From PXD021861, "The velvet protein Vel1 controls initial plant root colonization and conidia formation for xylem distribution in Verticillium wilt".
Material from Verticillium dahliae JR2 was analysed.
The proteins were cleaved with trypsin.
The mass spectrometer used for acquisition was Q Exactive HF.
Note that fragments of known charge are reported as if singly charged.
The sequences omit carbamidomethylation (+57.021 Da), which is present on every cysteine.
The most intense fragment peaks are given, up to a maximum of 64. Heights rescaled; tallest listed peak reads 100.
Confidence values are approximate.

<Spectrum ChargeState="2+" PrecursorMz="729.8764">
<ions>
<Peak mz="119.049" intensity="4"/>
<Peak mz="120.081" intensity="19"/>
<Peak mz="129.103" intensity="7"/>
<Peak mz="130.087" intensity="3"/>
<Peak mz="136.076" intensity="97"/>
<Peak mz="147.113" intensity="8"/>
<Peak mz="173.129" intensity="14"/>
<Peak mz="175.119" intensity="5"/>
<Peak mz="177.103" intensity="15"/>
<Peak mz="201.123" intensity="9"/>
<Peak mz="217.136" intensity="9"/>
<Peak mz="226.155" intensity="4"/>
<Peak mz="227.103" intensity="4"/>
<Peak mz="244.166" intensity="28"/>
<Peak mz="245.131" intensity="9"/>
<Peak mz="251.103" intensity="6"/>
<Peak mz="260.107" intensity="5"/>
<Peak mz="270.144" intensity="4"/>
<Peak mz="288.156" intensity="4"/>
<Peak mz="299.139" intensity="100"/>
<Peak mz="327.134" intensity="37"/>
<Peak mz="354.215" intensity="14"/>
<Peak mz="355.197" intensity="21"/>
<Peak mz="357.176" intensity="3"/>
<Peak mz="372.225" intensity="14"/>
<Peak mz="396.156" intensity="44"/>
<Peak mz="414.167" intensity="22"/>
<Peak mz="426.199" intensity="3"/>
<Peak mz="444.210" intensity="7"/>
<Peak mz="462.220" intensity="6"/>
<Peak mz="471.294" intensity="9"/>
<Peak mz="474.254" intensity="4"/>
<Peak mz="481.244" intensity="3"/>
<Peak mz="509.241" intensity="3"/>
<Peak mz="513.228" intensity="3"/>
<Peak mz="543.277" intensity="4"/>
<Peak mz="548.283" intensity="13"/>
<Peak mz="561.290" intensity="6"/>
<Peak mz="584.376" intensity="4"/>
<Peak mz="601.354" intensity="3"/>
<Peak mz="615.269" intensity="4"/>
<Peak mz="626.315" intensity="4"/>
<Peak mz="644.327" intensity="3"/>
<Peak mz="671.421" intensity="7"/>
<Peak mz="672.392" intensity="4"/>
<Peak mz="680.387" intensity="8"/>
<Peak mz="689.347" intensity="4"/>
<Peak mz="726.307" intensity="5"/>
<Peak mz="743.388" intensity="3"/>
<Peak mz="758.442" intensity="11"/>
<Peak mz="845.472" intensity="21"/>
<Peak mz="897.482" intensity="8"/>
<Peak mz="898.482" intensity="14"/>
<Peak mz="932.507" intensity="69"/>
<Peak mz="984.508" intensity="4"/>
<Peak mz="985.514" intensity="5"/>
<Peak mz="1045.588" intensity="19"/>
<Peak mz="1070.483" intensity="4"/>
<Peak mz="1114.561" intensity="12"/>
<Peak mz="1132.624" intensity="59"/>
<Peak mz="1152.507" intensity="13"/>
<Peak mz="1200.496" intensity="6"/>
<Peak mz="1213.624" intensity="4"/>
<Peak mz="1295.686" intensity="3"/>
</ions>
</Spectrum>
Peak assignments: 147.113 [y1] | 244.166 [y2] | 372.225 [y3] | 471.294 [y4] | 584.376 [y5] | 758.442 [y7] | 845.472 [y8] | 932.507 [y9] | 1045.588 [y10] | 1132.624 [y11] | 1295.686 [y12] | 327.134 [b2] | 414.167 [b3] | 129.103 [y1-H2O] | 130.087 [y1-NH3] | 226.155 [y2-H2O] | 354.215 [y3-H2O] | 355.197 [y3-NH3] | 396.156 [b3-H2O] | 509.241 [b4-H2O] | 299.139 [a2] | 173.129 [internal-SI-CO] | 201.123 [internal-SI] | 251.103 [internal-YS] | 270.144 [internal-SIS-H2O] | 288.156 [internal-SIS] | 136.076 [imm Y]
Top hit: YYSISSSSLVQPK
Est. probability: 99%
Competing matches: none
Formula: C66H103N15O22
Monoisotopic mass: 1457.7402 Da
Mass error: -1.3 ppm
Cleavages seen: 11 of 12
Protein's organism: Verticillium dahliae
Residues the ladder does not order: none